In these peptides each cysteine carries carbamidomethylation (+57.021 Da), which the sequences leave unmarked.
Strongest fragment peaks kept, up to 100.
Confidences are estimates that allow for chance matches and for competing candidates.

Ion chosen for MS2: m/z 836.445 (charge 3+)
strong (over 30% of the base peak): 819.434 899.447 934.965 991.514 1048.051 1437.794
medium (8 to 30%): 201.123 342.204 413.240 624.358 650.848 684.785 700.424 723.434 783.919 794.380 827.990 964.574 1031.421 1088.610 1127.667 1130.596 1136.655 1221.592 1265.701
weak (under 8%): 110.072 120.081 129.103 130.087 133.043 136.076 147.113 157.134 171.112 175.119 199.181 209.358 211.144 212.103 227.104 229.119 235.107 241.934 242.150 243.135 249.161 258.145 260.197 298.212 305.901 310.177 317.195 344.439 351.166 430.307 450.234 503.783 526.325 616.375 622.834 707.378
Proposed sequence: DILAILACAETAEGDKLVHAVAAR 0.90
PTMs: only the fixed ones; Chemical formula: C108H183N31O35S; Calculated mass: 2506.3214 Da; Matched intensity: 66%; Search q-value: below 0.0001; Protein: Gamma interferon inducible lysosomal thiol reductase (GILT) protein (BN1205_084720, A0A0F7V0Q3); Location: 268-291; Precursor neutral mass: 2506.313 Da; Stretches of unproven order: D1-I2, T11-A12, G14-L17, H19-V21
Assigned peaks: 110.072 H immonium, 133.043 C(cam) immonium, 171.112 AV internal, 175.119 y1, 201.123 a2, 229.119 b2, 242.150 AVA internal, 298.212 ILA internal, 317.195 y3, 342.204 b3, 413.240 b4, 526.325 b5, 624.358 y6, 723.434 y7, 783.919 y15^2, 819.434 y16^2, 899.447 y17^2, 934.965 y18^2, 991.514 y19^2, 1048.051 y20^2, 1136.655 y11, 1265.701 y12, 1437.794 y14

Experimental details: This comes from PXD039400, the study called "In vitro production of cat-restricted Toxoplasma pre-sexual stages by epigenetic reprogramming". The study covers Homo sapiens and Toxoplasma gondii RH. Digestion of the proteins employed trypsin. These spectra were measured on Q Exactive HF.